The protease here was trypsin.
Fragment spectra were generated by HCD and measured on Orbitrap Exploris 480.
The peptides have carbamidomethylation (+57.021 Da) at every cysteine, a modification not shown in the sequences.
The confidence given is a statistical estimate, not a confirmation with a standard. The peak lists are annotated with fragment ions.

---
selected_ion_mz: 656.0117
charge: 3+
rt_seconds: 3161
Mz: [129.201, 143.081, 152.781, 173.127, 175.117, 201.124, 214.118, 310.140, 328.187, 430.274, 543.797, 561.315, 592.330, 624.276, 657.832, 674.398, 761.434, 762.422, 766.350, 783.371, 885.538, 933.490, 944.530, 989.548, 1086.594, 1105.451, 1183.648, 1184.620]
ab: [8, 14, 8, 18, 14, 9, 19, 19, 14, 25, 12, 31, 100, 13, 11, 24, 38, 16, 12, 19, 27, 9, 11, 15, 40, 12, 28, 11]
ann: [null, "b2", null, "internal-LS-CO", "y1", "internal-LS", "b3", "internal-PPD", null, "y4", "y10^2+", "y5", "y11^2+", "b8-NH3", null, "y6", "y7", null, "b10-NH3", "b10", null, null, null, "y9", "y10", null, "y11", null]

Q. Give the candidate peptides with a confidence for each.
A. AAAAANNGAAPPDLSLMALAR (0.99)

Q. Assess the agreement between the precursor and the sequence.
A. We calculate m/z 656.0107, so the error is +1.6 ppm.

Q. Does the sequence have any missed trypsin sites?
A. None.

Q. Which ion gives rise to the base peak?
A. mz=592.330; ion=y11^2+; description=the last 11 residues (PPDLSLMALAR), charge 2+

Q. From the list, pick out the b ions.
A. b2, b3 and b10.